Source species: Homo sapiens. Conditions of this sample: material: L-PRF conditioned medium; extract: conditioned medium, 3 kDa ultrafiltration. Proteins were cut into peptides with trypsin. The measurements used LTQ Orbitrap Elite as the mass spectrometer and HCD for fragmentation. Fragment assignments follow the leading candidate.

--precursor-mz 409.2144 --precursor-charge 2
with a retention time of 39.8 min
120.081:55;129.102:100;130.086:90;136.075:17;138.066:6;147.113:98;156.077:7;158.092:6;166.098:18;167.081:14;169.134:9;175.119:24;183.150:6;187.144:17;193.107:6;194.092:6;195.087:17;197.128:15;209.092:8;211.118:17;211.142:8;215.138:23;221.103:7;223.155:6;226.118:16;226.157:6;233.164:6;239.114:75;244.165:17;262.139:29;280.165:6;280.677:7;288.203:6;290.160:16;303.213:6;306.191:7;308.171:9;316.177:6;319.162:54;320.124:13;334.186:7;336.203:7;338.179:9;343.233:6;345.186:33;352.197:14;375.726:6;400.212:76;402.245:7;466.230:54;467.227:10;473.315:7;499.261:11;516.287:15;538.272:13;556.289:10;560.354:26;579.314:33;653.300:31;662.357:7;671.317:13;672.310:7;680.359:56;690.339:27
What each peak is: 147.11 y(1)+ | 262.14 y(2)+ | 319.16 y(3)+ | 466.23 y(4)+ | 579.31 y(5)+ | 290.16 y(5)++ | 680.36 y(6)+ | 239.11 b(2)+ | 352.20 b(3)+ | 499.26 b(4)+ | 556.29 b(5)+ | 671.32 b(6)+ | 129.10 y(1)-H2O+ | 130.09 y(1)-NH3+ | 662.36 y(6)-H2O+ | 221.10 b(2)-H2O+ | 334.19 b(3)-H2O+ | 538.27 b(5)-H2O+ | 653.30 b(6)-H2O+ | 211.12 a(2)+ | 400.21 prec-H2O++ | 187.14 internal TL-CO | 197.13 internal TL-H2O | 215.14 internal TL | 320.12 internal FGD | 120.08 immonium F
Hits:
- HTLFGDK (secure)
Modified residues: none
Chemical formula: C37H56N10O11
Calculated monoisotopic mass: 816.4130 Da
Error: +1.5 ppm
Cleavages seen: 6 of 6
Protein: Albumin (ALB, P02768)
Location: 91-97
Termini: one end was not made by the enzyme
Residues the ladder does not order: none